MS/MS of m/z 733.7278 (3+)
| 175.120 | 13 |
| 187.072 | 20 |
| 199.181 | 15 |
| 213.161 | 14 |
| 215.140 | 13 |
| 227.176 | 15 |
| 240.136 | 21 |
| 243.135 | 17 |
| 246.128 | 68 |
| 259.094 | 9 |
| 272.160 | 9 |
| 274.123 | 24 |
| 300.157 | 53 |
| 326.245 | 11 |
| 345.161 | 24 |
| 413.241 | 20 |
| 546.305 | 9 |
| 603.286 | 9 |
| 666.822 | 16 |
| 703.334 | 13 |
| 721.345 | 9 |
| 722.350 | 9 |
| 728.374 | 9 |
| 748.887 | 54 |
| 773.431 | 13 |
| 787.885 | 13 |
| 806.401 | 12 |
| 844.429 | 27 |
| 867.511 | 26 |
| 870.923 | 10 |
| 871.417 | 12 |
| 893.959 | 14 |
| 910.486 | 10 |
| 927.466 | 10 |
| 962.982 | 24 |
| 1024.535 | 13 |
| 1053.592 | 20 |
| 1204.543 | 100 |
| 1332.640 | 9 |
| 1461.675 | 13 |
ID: GEILVIIEKPEEQW[Oxidation]WSAR (confidence 0.35); or GEILVIIEKPEEQWW[Oxidation]SAR (confidence 0.35)
Fragment assignments for the first candidate: {"y1": 175.12, "b2": 187.07, "int. IL-CO": 199.18, "int. LV": 213.16, "int. EI-CO": 215.14, "int. IL": 227.18, "int. EI": 243.14, "int. EE": 259.09, "a3": 272.16, "b3": 300.16, "int. ILV": 326.25, "b4": 413.24, "y10++": 666.82, "y5-H2O": 703.33, "y5": 721.35, "y12++": 787.89, "y13++": 844.43, "y14++": 893.96, "y9": 1204.54, "y10": 1332.64, "y11": 1461.68}

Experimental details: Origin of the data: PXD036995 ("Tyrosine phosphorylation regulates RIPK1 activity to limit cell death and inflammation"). Sampled organism(s): Homo sapiens. Recorded for this sample: strain: HEK293T; material: cells; genotype: overexpression of Flag-tagged human RIPK1; treatment: anti-Flag pull-down of Flag-RIPK1; extract: anti-Flag immunoprecipitate, in-gel tryptic digest. Cleavage enzyme: trypsin. The instrument in this experiment was Orbitrap Fusion; ions were fragmented by HCD.